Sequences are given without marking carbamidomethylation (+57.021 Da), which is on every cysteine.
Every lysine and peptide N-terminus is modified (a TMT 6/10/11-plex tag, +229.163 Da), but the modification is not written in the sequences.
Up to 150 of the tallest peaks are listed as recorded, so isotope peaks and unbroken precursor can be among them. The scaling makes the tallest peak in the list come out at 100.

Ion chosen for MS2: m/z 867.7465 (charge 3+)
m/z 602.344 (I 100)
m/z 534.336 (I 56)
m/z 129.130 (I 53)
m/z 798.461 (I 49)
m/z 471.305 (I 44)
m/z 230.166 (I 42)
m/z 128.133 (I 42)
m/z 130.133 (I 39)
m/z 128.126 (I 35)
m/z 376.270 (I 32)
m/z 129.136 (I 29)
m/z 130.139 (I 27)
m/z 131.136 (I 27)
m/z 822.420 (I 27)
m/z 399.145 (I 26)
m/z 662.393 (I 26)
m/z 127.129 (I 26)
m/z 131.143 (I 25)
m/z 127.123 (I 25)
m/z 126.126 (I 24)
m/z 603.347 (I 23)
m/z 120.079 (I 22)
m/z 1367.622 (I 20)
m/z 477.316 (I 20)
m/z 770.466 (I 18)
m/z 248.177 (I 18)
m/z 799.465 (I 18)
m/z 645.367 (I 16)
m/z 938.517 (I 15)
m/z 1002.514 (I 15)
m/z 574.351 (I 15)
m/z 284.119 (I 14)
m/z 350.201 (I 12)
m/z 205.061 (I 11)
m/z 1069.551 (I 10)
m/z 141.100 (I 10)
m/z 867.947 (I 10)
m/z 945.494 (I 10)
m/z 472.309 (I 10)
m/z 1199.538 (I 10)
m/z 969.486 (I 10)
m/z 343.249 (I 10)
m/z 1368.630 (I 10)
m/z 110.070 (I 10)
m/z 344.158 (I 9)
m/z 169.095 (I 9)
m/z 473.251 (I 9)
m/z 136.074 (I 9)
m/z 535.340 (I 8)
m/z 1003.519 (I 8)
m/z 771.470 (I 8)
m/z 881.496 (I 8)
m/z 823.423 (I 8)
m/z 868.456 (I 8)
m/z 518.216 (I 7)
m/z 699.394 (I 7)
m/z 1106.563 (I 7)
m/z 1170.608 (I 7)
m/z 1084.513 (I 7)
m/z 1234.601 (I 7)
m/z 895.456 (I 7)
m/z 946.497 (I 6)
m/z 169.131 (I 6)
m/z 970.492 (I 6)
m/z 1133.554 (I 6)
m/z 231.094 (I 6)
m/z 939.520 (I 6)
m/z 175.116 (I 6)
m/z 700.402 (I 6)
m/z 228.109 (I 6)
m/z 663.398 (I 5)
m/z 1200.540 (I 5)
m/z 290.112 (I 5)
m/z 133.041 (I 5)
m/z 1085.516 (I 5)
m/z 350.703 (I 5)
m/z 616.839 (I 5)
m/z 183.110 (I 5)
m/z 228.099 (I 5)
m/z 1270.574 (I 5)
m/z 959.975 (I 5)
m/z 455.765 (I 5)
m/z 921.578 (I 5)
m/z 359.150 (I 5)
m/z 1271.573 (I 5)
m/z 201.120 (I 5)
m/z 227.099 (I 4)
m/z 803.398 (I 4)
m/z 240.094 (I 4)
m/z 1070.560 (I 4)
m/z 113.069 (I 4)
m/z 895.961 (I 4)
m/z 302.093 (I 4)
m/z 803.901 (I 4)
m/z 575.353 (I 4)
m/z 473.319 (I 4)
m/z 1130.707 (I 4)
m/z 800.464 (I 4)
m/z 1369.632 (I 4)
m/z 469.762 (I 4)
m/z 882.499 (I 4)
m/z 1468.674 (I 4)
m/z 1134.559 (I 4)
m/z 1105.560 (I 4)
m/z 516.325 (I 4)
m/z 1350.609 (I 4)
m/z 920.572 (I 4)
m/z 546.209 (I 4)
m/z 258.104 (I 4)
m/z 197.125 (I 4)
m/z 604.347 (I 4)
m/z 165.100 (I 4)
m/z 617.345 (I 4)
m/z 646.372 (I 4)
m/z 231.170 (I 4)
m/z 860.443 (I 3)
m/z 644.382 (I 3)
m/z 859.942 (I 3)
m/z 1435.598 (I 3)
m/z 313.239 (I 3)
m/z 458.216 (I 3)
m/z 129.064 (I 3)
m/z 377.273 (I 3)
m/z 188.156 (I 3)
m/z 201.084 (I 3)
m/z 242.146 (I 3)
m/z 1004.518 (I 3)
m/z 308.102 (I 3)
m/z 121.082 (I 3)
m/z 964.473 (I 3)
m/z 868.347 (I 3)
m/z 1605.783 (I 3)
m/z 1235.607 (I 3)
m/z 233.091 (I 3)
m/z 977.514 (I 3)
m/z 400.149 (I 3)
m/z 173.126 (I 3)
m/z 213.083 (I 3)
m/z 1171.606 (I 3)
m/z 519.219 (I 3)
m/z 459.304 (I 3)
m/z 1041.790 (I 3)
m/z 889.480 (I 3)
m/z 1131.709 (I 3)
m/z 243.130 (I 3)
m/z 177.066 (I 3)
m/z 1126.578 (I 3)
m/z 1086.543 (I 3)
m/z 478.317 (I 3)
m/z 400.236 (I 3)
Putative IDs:
  LQMPVM[+15.9949]GMTPADDFCQGTK | near certain
Molecular formula: C105[13C]8H183N25[15N]2O34S4 | Calculated mass: 2600.2513 Da | Share of listed intensity explained: 82% | Bonds covered: 18 of 18 | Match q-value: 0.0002 | Protein match: Dihydropyrimidinase-related protein 4 (Dpysl4, O35098) | Species: Mus musculus
Peak identities: y1 = 376.270, y2 = 477.316, y3 = 534.336, y4 = 662.393, y5 = 822.420, y6 = 969.486, y7 = 1084.513, y8 = 1199.538, y9 = 1270.574, y10 = 1367.622, y11 = 1468.674, b1 = 343.249, b2 = 471.305, b3 = 602.344, b4 = 699.394, b5 = 798.461, b6 = 945.494, b7 = 1002.514, b8 = 1133.554, b9 = 1234.601, y2-18 = 459.304, y3-18 = 516.325, y4-18 = 644.382, y4-17 = 645.367, y10-17 = 1350.609, b6-64 = 881.496, b7-64 = 938.517, b8-64 = 1069.551, b9-64 = 1170.608, a3 = 574.351, a5 = 770.466, a8 = 1105.560, int PA-28 = 141.100, int PA = 169.095, int PV-28 = 169.131, int M[+15.9949]G-28 = 177.066, int PV = 197.125, int M[+15.9949]G = 205.061, int MT = 233.091, int PAD = 284.119, int GMT = 290.112, int ADD = 302.093, int FC = 308.102, int PVM[+15.9949] = 344.158, int PADD = 399.145, int PADDF = 546.209, imm F = 120.079, imm C(cam) = 133.041, cleaved tag = 230.166, tag reporter = 126.126, tag reporter = 127.123, tag reporter = 127.129, tag reporter = 128.126, tag reporter = 128.133, tag reporter = 129.130, tag reporter = 129.136, tag reporter = 130.133, tag reporter = 130.139, tag reporter = 131.136, tag reporter = 131.143, imm F 13C = 121.082, cleaved tag 13C = 231.170, y1 13C = 377.273, int PADD 13C = 400.149, b2 13C = 472.309, y2 13C = 478.317, y3 13C = 535.340, a3 13C = 575.353, b3 13C = 603.347, b3 13C2 = 604.347, y4-17 13C = 646.372, y4 13C = 663.398, b4 13C = 700.402, a5 13C = 771.470, b5 13C = 799.465, b5 13C2 = 800.464, y5 13C = 823.423, b6-64 13C = 882.499, b7-64 13C = 939.520, b6 13C = 946.497, y6 13C = 970.492, b7 13C = 1003.519, b7 13C2 = 1004.518, b8-64 13C = 1070.560, y7 13C = 1085.516, b8 13C = 1134.559, b9-64 13C = 1171.606, y8 13C = 1200.540, b9 13C = 1235.607, y9 13C = 1271.573, y10 13C = 1368.630, y10 13C2 = 1369.632

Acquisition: The origin of the sample is Mus musculus. Recorded for this sample: run type: fraction series; material: striatum; mixed conditions: vehicle + L-dopa and sitagliptin + L-dopa; fraction: fraction 05. Proteolysis was carried out with trypsin. Instrument: Orbitrap Exploris 240; fragmentation: HCD.